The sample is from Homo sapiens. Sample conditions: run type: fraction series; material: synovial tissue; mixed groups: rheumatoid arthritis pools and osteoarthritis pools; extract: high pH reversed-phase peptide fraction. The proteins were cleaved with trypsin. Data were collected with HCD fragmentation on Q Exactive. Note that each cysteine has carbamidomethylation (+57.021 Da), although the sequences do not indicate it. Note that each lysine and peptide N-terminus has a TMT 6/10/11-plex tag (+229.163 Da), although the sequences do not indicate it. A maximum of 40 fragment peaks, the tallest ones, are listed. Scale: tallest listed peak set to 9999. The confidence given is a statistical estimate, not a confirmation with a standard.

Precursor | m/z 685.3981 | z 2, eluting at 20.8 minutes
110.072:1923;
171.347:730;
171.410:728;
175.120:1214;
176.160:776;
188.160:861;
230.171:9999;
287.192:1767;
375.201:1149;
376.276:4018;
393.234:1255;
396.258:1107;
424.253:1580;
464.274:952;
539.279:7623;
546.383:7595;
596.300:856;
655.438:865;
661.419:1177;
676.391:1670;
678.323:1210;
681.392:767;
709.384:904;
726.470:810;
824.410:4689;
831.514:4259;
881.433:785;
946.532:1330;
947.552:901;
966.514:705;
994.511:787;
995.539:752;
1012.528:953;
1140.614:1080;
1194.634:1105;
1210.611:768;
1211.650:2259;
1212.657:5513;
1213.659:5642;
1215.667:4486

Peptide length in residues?
9 residues in total.

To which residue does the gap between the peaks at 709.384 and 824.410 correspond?
That is a gap of 115.026, so it matches aspartate (D) (residue mass 115.027).

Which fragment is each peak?
376.276: y1 +K, 546.383: y3 +GL, 831.514: y6 +GLD, 287.192: b1 +G, 424.253: b2 +H, 539.279: b3 +N[Deamidated], 596.300: b4 +G, 709.384: b5 +L, 824.410: b6 +D, 881.433: b7 +G, 994.511: b8 +L, 396.258: a2, 681.392: a5, 676.391: precursor-H2O++, 110.072: H immonium, 230.171: intact tag

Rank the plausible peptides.
GHN[Deamidated]GLDGLK
How sure: 99%
Other candidates: none in contention